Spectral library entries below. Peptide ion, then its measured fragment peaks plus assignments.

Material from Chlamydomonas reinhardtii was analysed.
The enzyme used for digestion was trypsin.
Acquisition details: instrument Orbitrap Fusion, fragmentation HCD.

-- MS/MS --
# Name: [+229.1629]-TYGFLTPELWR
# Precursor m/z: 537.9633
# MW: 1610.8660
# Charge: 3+
120.081 <20.51> = Imm-F
149.045 <6.42>
167.055 <11.37>
168.055 <3.23>
173.478 <5.19>
175.119 <10.16> = y1
199.108 <6.27> = int(TP)
215.139 <3.93> = int(LT)
223.064 <6.05>
227.103 <12.15> = int(PE)
230.170 <3.60> = intact tag
239.094 <4.18>
281.052 <5.30>
299.062 <46.14>
301.060 <25.61>
340.185 <5.39> = int(PEL)
344.173 <3.86> = y2-NH3
344.978 <4.20>
350.693 <29.91> = y5++
359.029 <5.06>
361.028 <5.39>
361.114 <4.67>
361.199 <4.35> = y2
415.038 <4.79>
416.036 <18.59>
417.034 <18.80>
430.055 <3.97>
436.081 <3.96>
437.250 <6.78>
450.063 <6.54>
456.755 <9.52>
474.061 <4.66>
474.282 <17.54> = y3
492.072 <9.94>
494.281 <5.88> = b2
502.056 <20.24>
504.110 <4.73>
505.107 <6.55>
510.085 <5.92>
519.083 <4.00>
520.072 <22.00>
531.958 <9.17> = precursor-H2O+++
532.293 <9.94> = precursor-NH3+++
551.303 <38.04> = b3
584.321 <13.32>
603.327 <19.49> = y4
670.377 <24.98> = a4
683.358 <3.56> = y5-NH3
684.368 <4.80>
697.382 <5.43>
698.372 <99.17> = b4
700.378 <100.00> = y5
719.879 <3.46>
720.382 <3.69>
757.403 <5.15>
783.460 <7.09> = a5
801.427 <20.09> = y6
811.456 <44.56> = b5
868.485 <4.68>
884.513 <4.35> = a6
894.496 <3.74> = b6-H2O
912.500 <14.31> = b6
914.517 <5.50> = y7
927.469 <4.61>
Confidence: high, 99%

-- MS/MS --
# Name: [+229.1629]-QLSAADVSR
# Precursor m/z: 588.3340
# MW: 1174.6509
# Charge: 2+
158.093 <22.18> = y1-NH3
173.471 <23.71>
175.119 <32.67> = y1
186.088 <6.49>
230.170 <58.06> = intact tag
245.125 <12.48> = y2-NH3
248.182 <15.73>
301.208 <9.13>
330.233 <12.10> = a1
358.230 <30.43> = b1
361.219 <62.59> = y3
376.276 <49.18>
447.585 <8.84>
471.311 <14.41> = b2
517.299 <16.76>
539.340 <35.04>
540.335 <7.67> = b3-H2O
544.298 <11.57>
555.819 <13.31>
556.328 <11.88>
556.834 <13.51>
557.317 <7.23>
558.340 <9.75> = b3
565.841 <6.99>
566.649 <11.27>
566.986 <9.83>
574.307 <10.60>
577.349 <18.57>
578.849 <11.34>
579.334 <28.12> = precursor-H2O++
579.828 <19.71> = precursor-NH3++
614.847 <8.58>
615.354 <10.99>
629.385 <12.18> = b4
631.437 <12.95>
633.890 <11.34>
640.386 <32.35>
669.408 <9.09>
686.371 <7.25>
688.372 <6.63>
700.422 <9.22> = b5
705.351 <20.00> = y7
711.426 <24.09>
726.435 <13.51>
732.370 <7.39>
781.943 <11.47>
790.450 <7.86>
810.423 <7.05>
811.420 <7.77>
815.449 <100.00> = b6
818.441 <38.38> = y8
871.455 <11.70>
914.520 <10.80> = b7
946.499 <16.12>
958.491 <10.99>
1000.528 <11.72>
1001.550 <17.75> = b8
1003.539 <9.02>
1004.524 <8.41>
1017.584 <27.65>
1018.530 <83.75>
1019.572 <59.05>
1020.560 <49.27>
1021.545 <79.05>
Confidence: high, 99%

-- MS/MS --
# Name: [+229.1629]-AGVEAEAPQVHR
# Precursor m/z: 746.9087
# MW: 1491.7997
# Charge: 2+
110.071 <6.84> = Imm-H
158.093 <7.95> = y1-NH3
171.113 <9.65>
173.476 <29.73>
175.120 <47.51> = y1
176.160 <8.27>
199.108 <21.64>
226.119 <7.02> = int(PQ)
230.170 <65.13> = intact tag
273.214 <16.54> = a1
295.154 <12.65> = y2-NH3
301.209 <22.72> = b1
343.256 <8.76>
358.231 <16.51> = b2
365.824 <6.91>
372.752 <12.34>
376.279 <14.96>
429.306 <16.78> = a3
457.303 <17.48> = b3
472.323 <7.72>
547.347 <19.95>
572.390 <8.34>
586.338 <27.98> = b4
589.387 <13.41>
636.362 <21.76> = y5
657.384 <17.75> = b5
662.375 <13.17>
686.474 <13.68>
693.894 <11.76>
702.432 <7.27>
707.397 <45.36> = y6
714.878 <13.98>
715.370 <8.25>
716.391 <9.02>
717.396 <13.35>
724.893 <7.04>
729.479 <74.06>
733.406 <13.84>
737.918 <19.10>
738.396 <47.15> = precursor-NH3++
786.420 <44.10> = b6
836.435 <9.53> = y7
857.455 <59.47> = b7
858.473 <8.96>
886.500 <7.83>
902.615 <6.72>
907.475 <31.34> = y8
960.496 <14.98>
997.272 <7.95>
1024.509 <12.31>
1036.506 <28.64> = y9
1037.527 <10.04>
1061.544 <6.77>
1082.572 <27.52> = b9
1118.575 <16.21> = y10-NH3
1181.639 <27.38> = b10
1192.609 <39.75> = y11
1231.657 <6.70>
1263.654 <22.71>
1317.660 <8.51>
1318.696 <21.15> = b11
1335.677 <100.00>
1337.697 <52.25>
1338.683 <65.37>
Confidence: high, 99%

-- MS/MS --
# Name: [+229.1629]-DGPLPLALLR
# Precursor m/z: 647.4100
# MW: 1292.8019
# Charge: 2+
120.081 <3.60>
158.092 <3.73> = y1-NH3
161.846 <3.92>
173.463 <5.38>
173.482 <5.74>
175.119 <44.90> = y1
228.135 <6.84>
230.170 <23.06> = intact tag
231.112 <3.58>
248.183 <5.27>
271.177 <10.34> = y2-NH3
273.211 <5.56>
276.135 <12.90>
277.117 <8.32>
282.182 <6.28> = int(PLA)
294.145 <4.24>
320.206 <3.59>
343.255 <4.01>
345.197 <44.97> = b1
355.208 <19.51>
376.276 <8.16>
384.261 <6.75> = y3-NH3
395.266 <3.09> = int(LPLA)
402.221 <12.68> = b2
411.750 <12.25>
447.268 <13.59>
472.325 <3.95> = y4
473.332 <5.79>
499.272 <3.26> = b3
503.813 <3.28>
513.359 <8.07>
573.794 <9.90>
584.361 <12.76> = a4
612.356 <45.50> = b4
626.392 <3.04>
638.404 <18.30> = precursor-H2O++
639.897 <3.32>
665.433 <5.91> = y6-NH3
673.387 <3.81>
682.460 <18.29> = y6
787.435 <43.34>
794.503 <4.31> = a6
795.526 <3.16>
816.482 <3.06>
822.496 <20.37> = b6
843.473 <3.72>
865.526 <3.01>
872.533 <10.00>
892.607 <17.94> = y8
893.531 <48.67> = b7
900.520 <32.25>
932.601 <2.96> = y9-NH3
949.621 <100.00> = y9
978.613 <3.66> = a8
999.589 <10.90>
1006.615 <36.71> = b8
1046.637 <3.08>
1064.657 <19.90>
1118.674 <3.42>
1119.699 <22.10> = b9
1121.674 <3.25>
1136.698 <65.43>
1138.700 <41.60>
1139.702 <56.15>
Confidence: high, 99%